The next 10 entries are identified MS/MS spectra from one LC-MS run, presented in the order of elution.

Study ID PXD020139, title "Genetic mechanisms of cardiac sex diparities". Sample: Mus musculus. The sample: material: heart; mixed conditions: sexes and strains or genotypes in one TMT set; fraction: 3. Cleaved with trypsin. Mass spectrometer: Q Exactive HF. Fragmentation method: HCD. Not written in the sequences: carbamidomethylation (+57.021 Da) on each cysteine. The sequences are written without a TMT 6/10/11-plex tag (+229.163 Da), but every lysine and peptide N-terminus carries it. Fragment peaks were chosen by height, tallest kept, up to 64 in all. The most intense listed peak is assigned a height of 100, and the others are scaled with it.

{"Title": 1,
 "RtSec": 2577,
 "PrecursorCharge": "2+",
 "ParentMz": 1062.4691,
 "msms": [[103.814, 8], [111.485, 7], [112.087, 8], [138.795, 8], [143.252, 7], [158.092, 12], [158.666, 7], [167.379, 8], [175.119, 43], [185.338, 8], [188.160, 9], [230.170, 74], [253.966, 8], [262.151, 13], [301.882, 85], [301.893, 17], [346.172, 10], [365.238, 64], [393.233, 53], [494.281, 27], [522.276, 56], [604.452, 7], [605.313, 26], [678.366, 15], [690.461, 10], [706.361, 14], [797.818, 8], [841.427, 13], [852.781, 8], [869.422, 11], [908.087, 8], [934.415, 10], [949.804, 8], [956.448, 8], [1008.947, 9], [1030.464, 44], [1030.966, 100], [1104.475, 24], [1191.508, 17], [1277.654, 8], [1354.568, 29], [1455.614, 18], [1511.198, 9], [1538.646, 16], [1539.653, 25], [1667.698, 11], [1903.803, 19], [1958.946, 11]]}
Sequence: YEM(+15.99)TYSGGGGGGGGGGGGGTSR [fairly high]
Explained intensity: 69% | Neutral mass: 2122.924 Da | Residues whose order the peaks leave open: Y5-S6, G10-T20
Peak assignments: 112.087 = imm(R-NH3) | 158.092 = y1-NH3+ | 175.119 = y1+ | 230.170 = intact tag | 262.151 = y2+ | 346.172 = y3-NH3+ | 365.238 = a1+ | 393.233 = b1+ | 494.281 = a2+ | 522.276 = b2+ | 605.313 = b3-CH4SO+ | 706.361 = b4-CH4SO+ | 869.422 = b5-CH4SO+ | 956.448 = b6-CH4SO+ | 1030.464 = parent-CH4SO++ | 1030.966 = parent-CH4SO++ isotope | 1104.475 = y16+ | 1191.508 = b9+ | 1354.568 = y18+ | 1455.614 = y19+ | 1538.646 = y20-CH4SO+ | 1539.653 = y20-CH4SO+ isotope | 1667.698 = y21-CH4SO+

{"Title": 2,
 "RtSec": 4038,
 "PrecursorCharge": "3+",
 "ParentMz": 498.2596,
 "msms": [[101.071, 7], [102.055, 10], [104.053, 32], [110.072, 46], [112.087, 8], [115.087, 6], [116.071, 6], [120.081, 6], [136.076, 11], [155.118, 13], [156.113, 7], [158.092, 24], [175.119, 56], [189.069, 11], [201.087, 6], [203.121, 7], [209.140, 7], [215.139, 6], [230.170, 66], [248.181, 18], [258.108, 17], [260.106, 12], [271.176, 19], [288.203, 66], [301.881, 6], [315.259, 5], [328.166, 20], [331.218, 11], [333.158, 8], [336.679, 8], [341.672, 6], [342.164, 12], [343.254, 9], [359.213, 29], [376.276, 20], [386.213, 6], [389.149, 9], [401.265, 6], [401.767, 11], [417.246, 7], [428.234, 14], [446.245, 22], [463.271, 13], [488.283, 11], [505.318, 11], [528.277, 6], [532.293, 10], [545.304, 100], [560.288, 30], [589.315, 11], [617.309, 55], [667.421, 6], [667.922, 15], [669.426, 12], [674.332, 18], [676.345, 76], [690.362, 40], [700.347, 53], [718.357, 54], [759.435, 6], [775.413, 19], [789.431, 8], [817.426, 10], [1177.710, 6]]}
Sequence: ESNGTVMGAELR [high]
Explained intensity: 72% | Neutral mass: 1491.757 Da | Residues whose order the peaks leave open: none
Peak assignments: 102.055 = imm(E) | 104.053 = imm(M) | 112.087 = imm(R-NH3) | 158.092 = y1-NH3+ | 175.119 = y1+ | 189.069 = MG internal | 201.087 = AE internal | 230.170 = intact tag | 258.108 = GAE internal | 260.106 = MGA internal | 271.176 = y2-NH3+ | 288.203 = y2+ | 331.218 = a1+ | 359.213 = b1+ | 389.149 = MGAE internal | 417.246 = y3+ | 428.234 = b2-H2O+ | 446.245 = b2+ | 488.283 = y4+ | 528.277 = y5-NH3+ | 532.293 = a3+ | 545.304 = y5+ | 560.288 = b3+ | 589.315 = a4+ | 617.309 = b4+ | 676.345 = y6+ | 690.362 = a5+ | 700.347 = b5-H2O+ | 718.357 = b5+ | 775.413 = y7+ | 789.431 = a6+ | 817.426 = b6+

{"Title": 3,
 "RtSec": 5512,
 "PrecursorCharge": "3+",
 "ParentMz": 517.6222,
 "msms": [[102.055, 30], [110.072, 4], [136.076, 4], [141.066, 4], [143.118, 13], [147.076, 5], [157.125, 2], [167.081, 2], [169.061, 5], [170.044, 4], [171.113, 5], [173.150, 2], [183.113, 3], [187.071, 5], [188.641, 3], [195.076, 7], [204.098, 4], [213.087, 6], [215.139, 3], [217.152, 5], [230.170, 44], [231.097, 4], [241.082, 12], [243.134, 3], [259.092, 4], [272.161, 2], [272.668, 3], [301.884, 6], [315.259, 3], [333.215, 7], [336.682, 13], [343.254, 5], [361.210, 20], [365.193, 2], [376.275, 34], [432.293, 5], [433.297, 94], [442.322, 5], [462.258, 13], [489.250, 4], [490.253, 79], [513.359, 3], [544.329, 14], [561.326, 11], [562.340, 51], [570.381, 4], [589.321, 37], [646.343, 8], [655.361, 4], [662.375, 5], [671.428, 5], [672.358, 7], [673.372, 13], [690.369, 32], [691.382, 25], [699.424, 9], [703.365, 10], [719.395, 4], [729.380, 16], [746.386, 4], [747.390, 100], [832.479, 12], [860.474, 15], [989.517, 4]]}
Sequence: MEVTGLEEGK [high]
Explained intensity: 84% | Neutral mass: 1549.845 Da | Residues whose order the peaks leave open: none
Peak assignments: 102.055 = imm(E) | 143.118 = GL-CO internal | 169.061 = EG-H2O internal | 171.113 = GL internal | 187.071 = EG internal | 188.641 = y1++ | 215.139 = LE-CO internal | 217.152 = y2++ | 230.170 = intact tag | 231.097 = EE-CO internal | 241.082 = EE-H2O internal | 243.134 = LE internal | 259.092 = EE internal | 272.161 = TGL internal | 272.668 = y3-H2O++ | 333.215 = a1+ | 361.210 = b1+ | 376.275 = y1+ | 433.297 = y2+ | 462.258 = a2+ | 490.253 = b2+ | 544.329 = y3-H2O+ | 561.326 = a3+ | 562.340 = y3+ | 589.321 = b3+ | 662.375 = a4+ | 672.358 = b4-H2O+ | 673.372 = y4-H2O+ | 690.369 = b4+ | 691.382 = y4+ | 719.395 = a5+ | 729.380 = b5-H2O+ | 747.390 = b5+ | 832.479 = a6+ | 860.474 = b6+ | 989.517 = b7+

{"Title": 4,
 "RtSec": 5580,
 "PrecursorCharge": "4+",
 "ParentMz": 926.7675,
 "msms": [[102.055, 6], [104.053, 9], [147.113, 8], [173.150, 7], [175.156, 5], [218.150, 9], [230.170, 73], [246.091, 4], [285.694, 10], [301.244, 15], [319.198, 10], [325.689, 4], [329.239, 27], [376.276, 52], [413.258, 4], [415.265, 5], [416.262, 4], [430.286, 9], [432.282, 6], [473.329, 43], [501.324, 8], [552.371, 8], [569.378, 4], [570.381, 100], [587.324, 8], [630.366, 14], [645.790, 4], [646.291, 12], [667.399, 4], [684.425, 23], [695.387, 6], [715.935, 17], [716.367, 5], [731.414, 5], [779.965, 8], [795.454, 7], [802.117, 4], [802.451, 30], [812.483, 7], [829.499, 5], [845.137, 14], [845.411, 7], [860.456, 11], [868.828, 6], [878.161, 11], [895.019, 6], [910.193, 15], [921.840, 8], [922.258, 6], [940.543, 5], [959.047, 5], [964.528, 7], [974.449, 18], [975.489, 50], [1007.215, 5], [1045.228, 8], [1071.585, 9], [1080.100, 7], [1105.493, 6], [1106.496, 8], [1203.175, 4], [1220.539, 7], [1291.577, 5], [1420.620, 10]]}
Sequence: VTAETENGKTVTVKEDQVM(+15.99)QQNPPK [high]
Explained intensity: 53% | Neutral mass: 3703.041 Da | Residues whose order the peaks leave open: N7-M19
Peak assignments: 102.055 = imm(E) | 104.053 = imm(M) | 230.170 = intact tag | 285.694 = y3++ | 301.244 = a1+ | 329.239 = b1+ | 376.276 = y1+ | 430.286 = b2+ | 473.329 = y2+ | 501.324 = b3+ | 552.371 = y3-H2O+ | 570.381 = y3+ | 630.366 = b4+ | 667.399 = y4-NH3+ | 684.425 = y4+ | 731.414 = b5+ | 795.454 = y5-NH3+ | 812.483 = y5+ | 860.456 = b6+ | 922.258 = parent-H2O++++ | 940.543 = y6+

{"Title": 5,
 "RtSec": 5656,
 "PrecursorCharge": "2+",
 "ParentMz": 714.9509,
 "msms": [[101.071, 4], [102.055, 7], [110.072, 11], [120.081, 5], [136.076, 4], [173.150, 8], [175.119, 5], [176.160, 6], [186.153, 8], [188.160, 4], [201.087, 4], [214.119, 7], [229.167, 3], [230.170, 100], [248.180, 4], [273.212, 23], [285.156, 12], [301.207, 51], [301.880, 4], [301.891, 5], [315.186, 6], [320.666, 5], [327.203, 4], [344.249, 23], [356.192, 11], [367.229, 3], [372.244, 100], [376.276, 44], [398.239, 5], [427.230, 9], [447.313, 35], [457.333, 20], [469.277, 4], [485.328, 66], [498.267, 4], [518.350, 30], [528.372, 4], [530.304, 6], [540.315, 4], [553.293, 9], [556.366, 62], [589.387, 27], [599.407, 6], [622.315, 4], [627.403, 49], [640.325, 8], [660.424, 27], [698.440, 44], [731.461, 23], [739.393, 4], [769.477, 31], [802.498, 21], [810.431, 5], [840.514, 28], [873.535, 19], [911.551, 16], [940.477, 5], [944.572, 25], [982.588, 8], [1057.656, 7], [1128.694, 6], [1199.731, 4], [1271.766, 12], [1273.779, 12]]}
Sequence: AAIAAAAAAAAK [high]
Explained intensity: 82% | Neutral mass: 1427.887 Da | Residues whose order the peaks leave open: none
Peak assignments: 214.119 = AAA internal | 230.170 = intact tag | 273.212 = a1+ | 285.156 = AAAA internal | 301.207 = b1+ | 327.203 = AIAA internal | 344.249 = a2+ | 372.244 = b2+ | 376.276 = y1+ | 447.313 = y2+ | 457.333 = a3+ | 485.328 = b3+ | 518.350 = y3+ | 528.372 = a4+ | 556.366 = b4+ | 589.387 = y4+ | 599.407 = a5+ | 627.403 = b5+ | 660.424 = y5+ | 698.440 = b6+ | 731.461 = y6+ | 769.477 = b7+ | 802.498 = y7+ | 840.514 = b8+ | 873.535 = y8+ | 911.551 = b9+ | 944.572 = y9+ | 982.588 = b10+ | 1057.656 = y10+ | 1128.694 = y11+

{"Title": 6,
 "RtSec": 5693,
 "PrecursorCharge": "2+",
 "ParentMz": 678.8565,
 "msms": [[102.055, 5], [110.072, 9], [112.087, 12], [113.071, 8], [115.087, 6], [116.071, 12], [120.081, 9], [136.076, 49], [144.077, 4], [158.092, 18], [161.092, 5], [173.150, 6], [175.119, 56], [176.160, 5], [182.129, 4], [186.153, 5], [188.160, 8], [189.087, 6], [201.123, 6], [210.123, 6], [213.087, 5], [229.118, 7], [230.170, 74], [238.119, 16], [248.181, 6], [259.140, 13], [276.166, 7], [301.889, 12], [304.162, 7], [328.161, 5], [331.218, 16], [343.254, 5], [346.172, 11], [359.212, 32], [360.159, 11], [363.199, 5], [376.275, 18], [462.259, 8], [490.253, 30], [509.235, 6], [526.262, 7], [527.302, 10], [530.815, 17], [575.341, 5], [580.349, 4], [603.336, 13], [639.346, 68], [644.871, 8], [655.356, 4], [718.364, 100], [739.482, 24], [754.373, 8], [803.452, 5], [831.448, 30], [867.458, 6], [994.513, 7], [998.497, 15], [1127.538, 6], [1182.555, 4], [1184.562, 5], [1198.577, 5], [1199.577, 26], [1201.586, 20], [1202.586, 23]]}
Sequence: EMIDIYSTR [high]
Explained intensity: 67% | Neutral mass: 1355.698 Da | Residues whose order the peaks leave open: none
Peak assignments: 102.055 = imm(E) | 112.087 = imm(R-NH3) | 136.076 = imm(Y) | 158.092 = y1-NH3+ | 161.092 = ST-CO internal | 175.119 = y1+ | 189.087 = ST internal | 201.123 = ID-CO internal | 229.118 = ID internal | 230.170 = intact tag | 259.140 = y2-NH3+ | 276.166 = y2+ | 331.218 = a1+ | 346.172 = y3-NH3+ | 359.212 = b1+ | 360.159 = MID internal | 363.199 = y3+ | 462.259 = a2+ | 490.253 = b2+ | 509.235 = y4-NH3+ | 526.262 = y4+ | 575.341 = a3+ | 603.336 = b3+ | 639.346 = y5+ | 718.364 = b4+ | 754.373 = y6+ | 803.452 = a5+ | 831.448 = b5+ | 867.458 = y7+ | 994.513 = b6+ | 998.497 = y8+

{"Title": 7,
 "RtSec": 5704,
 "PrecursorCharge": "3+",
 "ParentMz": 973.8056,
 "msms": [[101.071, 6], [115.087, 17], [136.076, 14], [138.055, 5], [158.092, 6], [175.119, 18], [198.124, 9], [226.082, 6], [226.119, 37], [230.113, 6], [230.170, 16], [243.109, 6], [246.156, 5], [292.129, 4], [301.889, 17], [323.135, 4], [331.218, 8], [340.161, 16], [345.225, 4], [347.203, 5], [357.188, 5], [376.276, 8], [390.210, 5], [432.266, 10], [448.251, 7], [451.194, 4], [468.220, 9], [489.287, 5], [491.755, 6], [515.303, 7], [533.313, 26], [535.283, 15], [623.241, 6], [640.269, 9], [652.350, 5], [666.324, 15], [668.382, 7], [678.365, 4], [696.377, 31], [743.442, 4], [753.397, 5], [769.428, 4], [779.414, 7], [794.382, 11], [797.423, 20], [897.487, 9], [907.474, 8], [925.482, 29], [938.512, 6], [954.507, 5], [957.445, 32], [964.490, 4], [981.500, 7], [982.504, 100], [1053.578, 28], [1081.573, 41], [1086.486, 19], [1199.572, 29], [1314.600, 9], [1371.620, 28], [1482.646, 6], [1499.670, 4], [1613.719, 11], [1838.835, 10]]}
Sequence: TTTYTQGVPQNQGDLEYQMSTTAR [high]
Explained intensity: 86% | Neutral mass: 2918.395 Da | Residues whose order the peaks leave open: P9-Q10
Peak assignments: 101.071 = imm(Q) | 136.076 = imm(Y) | 158.092 = y1-NH3+ | 175.119 = y1+ | 198.124 = PQ-CO internal | 226.119 = PQ internal | 230.113 = TQ internal | 230.170 = intact tag | 243.109 = QN internal | 246.156 = y2+ | 292.129 = YQ internal | 331.218 = b1+ | 340.161 = PQN internal | 347.203 = y3+ | 432.266 = b2+ | 448.251 = y4+ | 468.220 = PQNQ internal | 515.303 = b3-H2O+ | 533.313 = b3+ | 535.283 = y5+ | 640.269 = PQNQGD internal | 666.324 = y6+ | 668.382 = a4+ | 678.365 = b4-H2O+ | 696.377 = b4+ | 769.428 = a5+ | 779.414 = b5-H2O+ | 794.382 = y7+ | 797.423 = b5+ | 897.487 = a6+ | 907.474 = b6-H2O+ | 925.482 = b6+ | 954.507 = a7+ | 957.445 = y8+ | 964.490 = b7-H2O+ | 982.504 = b7+ | 1053.578 = a8+ | 1081.573 = b8+ | 1086.486 = y9+ | 1199.572 = y10+ | 1314.600 = y11+ | 1371.620 = y12+ | 1482.646 = y13-NH3+ | 1499.670 = y13+ | 1613.719 = y14+ | 1838.835 = y16+

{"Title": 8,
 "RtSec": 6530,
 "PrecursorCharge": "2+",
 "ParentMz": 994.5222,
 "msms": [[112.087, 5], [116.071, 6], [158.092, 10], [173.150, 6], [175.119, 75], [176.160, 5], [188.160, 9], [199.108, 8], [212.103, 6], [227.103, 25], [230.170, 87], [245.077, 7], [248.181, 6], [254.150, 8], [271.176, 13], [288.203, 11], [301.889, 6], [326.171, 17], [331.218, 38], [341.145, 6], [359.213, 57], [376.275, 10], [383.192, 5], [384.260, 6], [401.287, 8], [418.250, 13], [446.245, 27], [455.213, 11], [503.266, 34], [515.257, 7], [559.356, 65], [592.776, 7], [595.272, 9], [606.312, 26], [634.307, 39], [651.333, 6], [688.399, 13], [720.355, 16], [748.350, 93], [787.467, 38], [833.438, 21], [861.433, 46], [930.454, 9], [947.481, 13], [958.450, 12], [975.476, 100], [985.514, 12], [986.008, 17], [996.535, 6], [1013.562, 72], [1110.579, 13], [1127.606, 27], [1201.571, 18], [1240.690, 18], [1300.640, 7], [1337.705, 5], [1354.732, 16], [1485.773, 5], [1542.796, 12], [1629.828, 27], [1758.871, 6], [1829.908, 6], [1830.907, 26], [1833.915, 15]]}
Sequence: ESGMNLNPEVEGTLIR [high]
Explained intensity: 88% | Neutral mass: 1987.030 Da | Residues whose order the peaks leave open: P8-E9, G12-T13
Peak assignments: 112.087 = imm(R-NH3) | 158.092 = y1-NH3+ | 175.119 = y1+ | 199.108 = PE-CO internal | 212.103 = NP internal | 227.103 = PE internal | 230.170 = intact tag | 271.176 = y2-NH3+ | 288.203 = y2+ | 326.171 = PEV internal | 331.218 = a1+ | 341.145 = NPE internal | 359.213 = b1+ | 384.260 = y3-NH3+ | 401.287 = y3+ | 418.250 = a2+ | 446.245 = b2+ | 455.213 = PEVE internal | 503.266 = b3+ | 559.356 = y5+ | 606.312 = a4+ | 634.307 = b4+ | 688.399 = y6+ | 720.355 = a5+ | 748.350 = b5+ | 787.467 = y7+ | 833.438 = a6+ | 861.433 = b6+ | 947.481 = a7+ | 958.450 = b7-NH3+ | 975.476 = b7+ | 985.514 = parent-H2O++ | 986.008 = parent-NH3++ | 996.535 = y9-NH3+ | 1013.562 = y9+ | 1110.579 = y10-NH3+ | 1127.606 = y10+ | 1201.571 = b9+ | 1240.690 = y11+ | 1300.640 = b10+ | 1337.705 = y12-NH3+ | 1354.732 = y12+ | 1485.773 = y13+ | 1542.796 = y14+ | 1629.828 = y15+

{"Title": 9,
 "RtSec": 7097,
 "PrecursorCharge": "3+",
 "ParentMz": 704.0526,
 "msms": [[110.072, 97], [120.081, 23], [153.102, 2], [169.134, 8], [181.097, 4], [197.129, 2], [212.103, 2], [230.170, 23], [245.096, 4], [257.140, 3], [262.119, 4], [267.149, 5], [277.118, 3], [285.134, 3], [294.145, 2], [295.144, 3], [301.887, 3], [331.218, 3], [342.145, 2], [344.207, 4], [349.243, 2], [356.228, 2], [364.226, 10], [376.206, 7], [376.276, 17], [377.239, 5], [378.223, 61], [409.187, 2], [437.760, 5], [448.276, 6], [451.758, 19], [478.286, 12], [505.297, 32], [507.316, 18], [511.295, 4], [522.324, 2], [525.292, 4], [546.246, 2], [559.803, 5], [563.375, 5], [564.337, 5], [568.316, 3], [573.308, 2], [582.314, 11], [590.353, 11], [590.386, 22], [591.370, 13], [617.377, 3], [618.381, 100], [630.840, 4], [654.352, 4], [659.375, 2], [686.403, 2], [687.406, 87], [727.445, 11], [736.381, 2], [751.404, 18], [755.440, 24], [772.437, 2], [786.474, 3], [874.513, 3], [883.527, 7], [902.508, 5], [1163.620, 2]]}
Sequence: FAGLHFFNPVPM(+15.99)MK [high]
Explained intensity: 87% | Neutral mass: 2109.136 Da | Residues whose order the peaks leave open: none
Peak assignments: 110.072 = imm(H) | 120.081 = imm(F) | 169.134 = PV-CO internal | 197.129 = PV internal | 212.103 = NP internal | 230.170 = intact tag | 245.096 = PM(+15.99) internal | 257.140 = HF-CO internal | 262.119 = FN internal | 267.149 = FF-CO internal | 285.134 = HF internal | 295.144 = FF internal | 344.207 = y4-CH4SO++ | 349.243 = a1+ | 376.206 = y4++ | 376.276 = y1+ | 377.239 = b1+ | 378.223 = b5++ | 409.187 = FFN internal | 448.276 = b2+ | 451.758 = b6++ | 505.297 = b3+ | 507.316 = y2+ | 525.292 = b7++ | 546.246 = HFFN internal | 573.308 = b8-H2O++ | 582.314 = b8++ | 590.353 = y3-CH4SO+ | 590.386 = a4+ | 618.381 = b4+ | 630.840 = b9++ | 654.352 = y3+ | 687.406 = y4-CH4SO+ | 727.445 = a5+ | 751.404 = y4+ | 755.440 = b5+ | 786.474 = y5-CH4SO+ | 874.513 = a6+ | 883.527 = y6-CH4SO+ | 902.508 = b6+ | 1163.620 = b8+

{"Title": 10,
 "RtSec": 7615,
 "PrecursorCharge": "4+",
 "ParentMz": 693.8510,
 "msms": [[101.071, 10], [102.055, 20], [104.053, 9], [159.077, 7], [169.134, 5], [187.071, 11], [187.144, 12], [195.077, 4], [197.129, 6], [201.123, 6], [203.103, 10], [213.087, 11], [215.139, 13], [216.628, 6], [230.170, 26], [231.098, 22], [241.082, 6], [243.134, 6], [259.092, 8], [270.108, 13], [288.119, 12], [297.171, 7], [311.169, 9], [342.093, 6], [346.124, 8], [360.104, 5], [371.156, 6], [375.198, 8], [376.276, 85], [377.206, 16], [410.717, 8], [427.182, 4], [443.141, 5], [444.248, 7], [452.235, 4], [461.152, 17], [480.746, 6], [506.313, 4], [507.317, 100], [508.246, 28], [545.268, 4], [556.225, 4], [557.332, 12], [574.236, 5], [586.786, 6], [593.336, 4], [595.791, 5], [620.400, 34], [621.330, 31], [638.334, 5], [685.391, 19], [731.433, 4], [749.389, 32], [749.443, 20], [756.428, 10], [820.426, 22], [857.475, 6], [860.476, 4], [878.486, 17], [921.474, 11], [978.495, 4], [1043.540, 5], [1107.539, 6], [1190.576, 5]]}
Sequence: M(+15.99)MLQATGETITEDDIEELMK [fairly high] or MM(+15.99)LQATGETITEDDIEELMK [very low]
Explained intensity: 87% | Neutral mass: 2771.375 Da | Residues whose order the peaks leave open: T9-I15
Peak assignments (first sequence): 101.071 = imm(Q) | 102.055 = imm(E) | 104.053 = imm(M) | 159.077 = TG internal | 187.071 = GE internal | 187.144 = TI-CO internal | 197.129 = TI-H2O internal | 203.103 = ET-CO internal | 213.087 = ET-H2O internal | 215.139 = TI internal | 230.170 = intact tag | 231.098 = ET internal | 241.082 = EE-H2O internal | 243.134 = IE internal | 259.092 = EE internal | 270.108 = TGE-H2O internal | 288.119 = TGE internal | 342.093 = EDD-H2O internal | 346.124 = TED internal | 360.104 = EDD internal | 376.276 = y1+ | 377.206 = b1+ | 444.248 = b2-CH4SO+ | 461.152 = TEDD internal | 507.317 = y2+ | 508.246 = b2+ | 557.332 = b3-CH4SO+ | 593.336 = a3+ | 620.400 = y3+ | 621.330 = b3+ | 685.391 = b4-CH4SO+ | 731.433 = y4-H2O+ | 749.389 = b4+ | 749.443 = y4+ | 756.428 = b5-CH4SO+ | 820.426 = b5+ | 857.475 = b6-CH4SO+ | 860.476 = y5-H2O+ | 878.486 = y5+ | 921.474 = b6+ | 978.495 = b7+ | 1043.540 = b8-CH4SO+ | 1107.539 = b8+ | 1190.576 = b9-H2O+